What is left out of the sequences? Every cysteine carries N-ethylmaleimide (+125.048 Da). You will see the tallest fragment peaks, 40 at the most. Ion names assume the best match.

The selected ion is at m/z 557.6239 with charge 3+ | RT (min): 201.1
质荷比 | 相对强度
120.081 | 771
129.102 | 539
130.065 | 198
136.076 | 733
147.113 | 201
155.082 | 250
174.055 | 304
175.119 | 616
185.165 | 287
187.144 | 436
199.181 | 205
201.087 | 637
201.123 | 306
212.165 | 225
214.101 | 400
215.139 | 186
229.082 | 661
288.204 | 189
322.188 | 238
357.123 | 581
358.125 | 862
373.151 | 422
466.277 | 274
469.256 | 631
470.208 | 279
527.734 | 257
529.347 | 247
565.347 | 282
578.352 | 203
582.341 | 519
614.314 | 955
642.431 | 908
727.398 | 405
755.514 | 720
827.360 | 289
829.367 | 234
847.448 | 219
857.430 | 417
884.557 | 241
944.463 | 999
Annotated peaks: 944.463 = y7; 614.314 = b6; 120.081 = F immonium; 469.256 = y3; 175.119 = y1; 582.341 = y4; 857.430 = y6; 727.398 = b7; 322.188 = y2
Top hit: KADEGLISGW[Dioxidation]LFFR, 90%
Modified residues: dioxidation on W10
Chemical formula: C78H115N19O22
Error: +2.1 ppm
Intensity explained: 32%
Bonds covered: 7 of 13
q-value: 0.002
From protein: Calcium-transporting ATPase sarcoplasmic/endoplasmic reticulum type (SERCA, P22700)
Location: 823-836
Organism: Drosophila melanogaster
Neutral mass: 1669.850 Da

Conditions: Taxonomy: Drosophila melanogaster. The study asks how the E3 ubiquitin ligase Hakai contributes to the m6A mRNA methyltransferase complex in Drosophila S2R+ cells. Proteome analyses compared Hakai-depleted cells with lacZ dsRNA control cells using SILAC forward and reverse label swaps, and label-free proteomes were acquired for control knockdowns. Sample conditions: strain: S2R+; material: cells; genotype: control knockdown (lacZ dsRNA). Protein digestion was performed with trypsin. MS/MS on Q Exactive Plus, fragmentation by HCD.